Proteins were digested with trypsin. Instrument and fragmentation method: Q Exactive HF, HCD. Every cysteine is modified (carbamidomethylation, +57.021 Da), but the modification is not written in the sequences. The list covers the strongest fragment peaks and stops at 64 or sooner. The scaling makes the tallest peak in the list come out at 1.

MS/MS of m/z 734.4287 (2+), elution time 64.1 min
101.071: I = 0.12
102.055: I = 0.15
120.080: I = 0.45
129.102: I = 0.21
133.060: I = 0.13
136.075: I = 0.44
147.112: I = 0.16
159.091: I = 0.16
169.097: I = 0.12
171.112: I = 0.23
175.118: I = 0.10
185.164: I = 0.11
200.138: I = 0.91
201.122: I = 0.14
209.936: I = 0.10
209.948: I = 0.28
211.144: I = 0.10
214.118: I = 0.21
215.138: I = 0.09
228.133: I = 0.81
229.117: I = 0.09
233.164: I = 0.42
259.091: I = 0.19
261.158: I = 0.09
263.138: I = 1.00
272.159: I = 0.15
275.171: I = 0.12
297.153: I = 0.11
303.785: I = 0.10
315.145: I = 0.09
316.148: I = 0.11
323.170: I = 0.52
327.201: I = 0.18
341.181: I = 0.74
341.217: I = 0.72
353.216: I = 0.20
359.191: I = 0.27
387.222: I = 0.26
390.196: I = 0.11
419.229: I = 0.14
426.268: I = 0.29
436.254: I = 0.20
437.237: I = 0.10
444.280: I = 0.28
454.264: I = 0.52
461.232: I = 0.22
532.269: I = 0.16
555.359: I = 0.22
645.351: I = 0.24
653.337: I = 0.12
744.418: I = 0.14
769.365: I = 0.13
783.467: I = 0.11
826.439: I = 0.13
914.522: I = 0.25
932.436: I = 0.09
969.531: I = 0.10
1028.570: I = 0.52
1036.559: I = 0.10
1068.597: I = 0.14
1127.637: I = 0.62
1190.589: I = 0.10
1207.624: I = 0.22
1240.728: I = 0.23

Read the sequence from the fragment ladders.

Charge 2+ and m/z 734.4287 put the neutral mass of the precursor at 1466.843 Da.

The y-ion series, read from the C-terminus, with a start of 19.018 (water plus a proton):
y1 147.112: +128.094 = K
y 275.171: +128.059 = perhaps Q, or A + G (order unknown)
y 390.196: +115.025 = D
y 461.232: +71.036 = A
y 532.269: +71.037 = A
y 645.351: +113.082 = L/I
y 744.418: +99.067 = V
y 914.522: +170.104 = perhaps A + V, or G + L/I (order unknown)
y 1028.570: +114.048 = N
y 1127.637: +99.067 = V
y 1240.728: +113.091 = L/I
Taking the last y ion from MH+ leaves 227.12 = perhaps A + R, or L/I + N, or Q + V (order unknown)

b-ion series, N-terminus onward, starting at 1.007 (a proton):
b2 228.133: +227.126 = perhaps A + R, or L/I + N, or Q + V (order unknown)
b3 341.217: +113.084 = L/I

So far the sequence reads <227.126>LVN<170.104>VLAAD<128.059>K, with masses in place of the unread parts. I and L are not distinguished.

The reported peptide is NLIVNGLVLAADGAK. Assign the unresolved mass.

Gap 227.126 -> NL (227.127)
Gap 170.104 -> GL (170.106)
Gap 128.059 -> GA (128.059)
Its calculated mass is 1466.846 Da, and the precursor gives 1466.843.

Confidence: 0.99
Interpreted peaks: y1-H2O+ at 129.102 | y1+ at 147.112 | a2+ at 200.138 | y2-NH3+ at 201.122 | b2+ at 228.133 | y3+ at 275.171 | IVN internal at 327.201 | b3+ at 341.217 | y4+ at 390.196 | y5+ at 461.232 | y6+ at 532.269 | y7+ at 645.351 | y8+ at 744.418 | y10+ at 914.522 | y11+ at 1028.570 | y12+ at 1127.637 | y13+ at 1240.728